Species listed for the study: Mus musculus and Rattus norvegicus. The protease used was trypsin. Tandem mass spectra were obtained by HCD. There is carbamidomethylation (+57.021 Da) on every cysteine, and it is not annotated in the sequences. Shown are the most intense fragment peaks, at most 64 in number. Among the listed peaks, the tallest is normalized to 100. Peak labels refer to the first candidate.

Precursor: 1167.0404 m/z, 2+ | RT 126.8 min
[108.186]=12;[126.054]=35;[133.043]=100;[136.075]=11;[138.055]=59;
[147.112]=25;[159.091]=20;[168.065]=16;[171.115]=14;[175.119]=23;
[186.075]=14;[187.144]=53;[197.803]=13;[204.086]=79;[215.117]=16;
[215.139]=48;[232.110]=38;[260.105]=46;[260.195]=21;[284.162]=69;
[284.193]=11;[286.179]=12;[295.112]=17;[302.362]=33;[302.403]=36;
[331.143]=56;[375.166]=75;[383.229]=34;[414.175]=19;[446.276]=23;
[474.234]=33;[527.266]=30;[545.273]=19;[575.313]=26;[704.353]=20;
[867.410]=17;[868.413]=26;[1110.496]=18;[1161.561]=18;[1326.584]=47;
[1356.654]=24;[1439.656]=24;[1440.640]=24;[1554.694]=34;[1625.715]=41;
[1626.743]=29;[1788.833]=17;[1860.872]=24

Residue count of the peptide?
Peptide length = 19 residues.

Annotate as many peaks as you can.
- 147.112: y1+ +K
- 260.195: y2+ +L
- 446.276: y3+ +W
- 575.313: y4+ +E
- 704.353: y5+ +E
- 867.410: y6+ +Y
- 1110.496: y8+ +NE
- 1326.584: y10+ +SE
- 1439.656: y11+ +L
- 1554.694: y12+ +D
- 1625.715: y13+ +A
- 215.139: b2+ +TL
- 375.166: b3+ +C
- 474.234: b4+ +V
- 545.273: b5+ +A
- 527.266: b5-H2O+
- 187.144: a2+
- 171.115: internal-VA
- 232.110: internal-CV-CO
- 260.105: internal-CV
- 331.143: internal-CVA
- 133.043: immonium C(cam)
- 136.075: immonium Y
- 159.091: immonium W
- 1440.640: y11+ isotope
- 1626.743: y13+ isotope

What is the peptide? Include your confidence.
TLCVAYADLSENEYEEWLK [0.99]

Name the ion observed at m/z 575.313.
The m/z 575.313 peak is y4+, meaning the last 4 residues (EWLK), charge 1+.